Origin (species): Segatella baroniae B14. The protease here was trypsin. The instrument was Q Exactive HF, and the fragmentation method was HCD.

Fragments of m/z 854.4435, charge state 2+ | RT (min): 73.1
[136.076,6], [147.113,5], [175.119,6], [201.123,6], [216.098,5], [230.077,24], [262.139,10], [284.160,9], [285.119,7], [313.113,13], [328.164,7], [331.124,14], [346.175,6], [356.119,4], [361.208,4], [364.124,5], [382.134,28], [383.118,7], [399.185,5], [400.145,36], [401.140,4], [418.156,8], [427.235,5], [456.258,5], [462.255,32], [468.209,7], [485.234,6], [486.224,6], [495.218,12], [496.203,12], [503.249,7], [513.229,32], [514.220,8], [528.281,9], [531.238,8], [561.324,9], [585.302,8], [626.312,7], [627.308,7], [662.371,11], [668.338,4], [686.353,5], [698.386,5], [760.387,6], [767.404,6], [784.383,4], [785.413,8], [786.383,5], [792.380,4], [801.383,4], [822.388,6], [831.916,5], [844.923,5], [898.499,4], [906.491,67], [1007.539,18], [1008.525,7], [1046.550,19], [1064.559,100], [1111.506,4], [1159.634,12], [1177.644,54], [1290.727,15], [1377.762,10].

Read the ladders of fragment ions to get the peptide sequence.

With m/z 854.4435 and charge 2+, the precursor has a neutral mass of 1706.872 Da.

y series, read from the C-terminus, starting from water plus a proton (19.018):
y1 147.113: +128.095 = K
y2 262.139: +115.026 = D
y3 361.208: +99.069 = V
y4 462.255: +101.047 = T
y5 561.324: +99.069 = V
y6 662.371: +101.047 = T
y8 906.491: +244.120 = tentatively F + P, or L/I + M, order unknown
y9 1007.539: +101.048 = T
y10 1064.559: +57.020 = G
y11 1177.644: +113.085 = L/I
y12 1290.727: +113.083 = L/I
y13 1377.762: +87.035 = S
Delta mass, final y ion to intact peptide (MH+): 330.12 = an unread stretch

b ladder as read from the N-terminus, with a proton (1.007) as the base:
b2 230.077: +229.070 = tentatively D + N, order unknown
b3 331.124: +101.047 = T
b4 418.156: +87.032 = S
b5 531.238: +113.082 = L/I

These steps get as far as [229.070]TSLLGT[244.120]TVTVDK, leaving the gaps open. I and L are not distinguished.

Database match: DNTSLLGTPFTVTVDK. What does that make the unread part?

The gap of 229.070 is DN, calculated 229.070.
The gap of 244.120 is PF, calculated 244.121.
The whole peptide comes to 1706.873 Da, against 1706.872 measured.

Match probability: 99%
Assignments:
- y1 +K, 147.113
- y2 +D, 262.139
- y3 +V, 361.208
- y4 +T, 462.255
- y5 +V, 561.324
- y6 +T, 662.371
- y8 +PF, 906.491
- y9 +T, 1007.539
- y10 +G, 1064.559
- y11 +L, 1177.644
- y12 +L, 1290.727
- y13 +S, 1377.762
- b2 +DN, 230.077
- b3 +T, 331.124
- b4 +S, 418.156
- b5 +L, 531.238
- y10-H2O, 1046.550
- y11-H2O, 1159.634
- b3-H2O, 313.113
- b4-H2O, 400.145
- b5-H2O, 513.229
- b6-H2O, 626.312
- b8-H2O, 784.383
- internal SL, 201.123
- internal NT, 216.098
- internal TPF-H2O, 328.164
- internal TPF, 346.175